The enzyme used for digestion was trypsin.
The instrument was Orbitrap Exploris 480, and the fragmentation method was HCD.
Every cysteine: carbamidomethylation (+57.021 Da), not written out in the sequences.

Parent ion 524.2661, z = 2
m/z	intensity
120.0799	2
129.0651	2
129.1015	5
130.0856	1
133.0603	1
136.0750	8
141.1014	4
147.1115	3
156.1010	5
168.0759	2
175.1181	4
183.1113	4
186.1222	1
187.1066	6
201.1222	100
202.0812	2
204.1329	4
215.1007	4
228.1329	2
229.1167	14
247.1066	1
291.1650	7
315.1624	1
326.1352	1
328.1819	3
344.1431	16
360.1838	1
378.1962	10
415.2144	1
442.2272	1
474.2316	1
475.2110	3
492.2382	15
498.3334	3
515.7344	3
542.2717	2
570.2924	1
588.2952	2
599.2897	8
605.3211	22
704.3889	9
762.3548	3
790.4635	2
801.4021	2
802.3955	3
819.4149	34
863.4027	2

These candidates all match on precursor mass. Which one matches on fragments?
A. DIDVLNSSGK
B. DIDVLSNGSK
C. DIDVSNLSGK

Chosen: A (DIDVLNSSGK). Matched b and y fragment ions: 10 for A, 8 for B and 8 for C.

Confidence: 0.99
Marked peaks: y1+ at 147.11, y2+ at 204.13, y3+ at 291.17, y4+ at 378.20, y5+ at 492.24, y6+ at 605.32, y7+ at 704.39, y8+ at 819.41, b2+ at 229.12, b3+ at 344.14, y1-H2O+ at 129.10, y1-NH3+ at 130.09, y2-H2O+ at 186.12, y2-NH3+ at 187.11, y4-H2O+ at 360.18, y5-H2O+ at 474.23, y5-NH3+ at 475.21, y6-NH3+ at 588.30, y8-H2O+ at 801.40, y8-NH3+ at 802.40, b3-H2O+ at 326.14, a2+ at 201.12, NS internal at 202.08, DV internal at 215.10, LN internal at 228.13, LNS internal at 315.16, IDV internal at 328.18, DVLN internal at 442.23
Looks chimeric with: QGTYGGYFR, charge 2, m/z 524.74; its peaks: y1+ at 175.12, y4+ at 542.27, y5+ at 599.29, y6+ at 762.35, y7+ at 863.40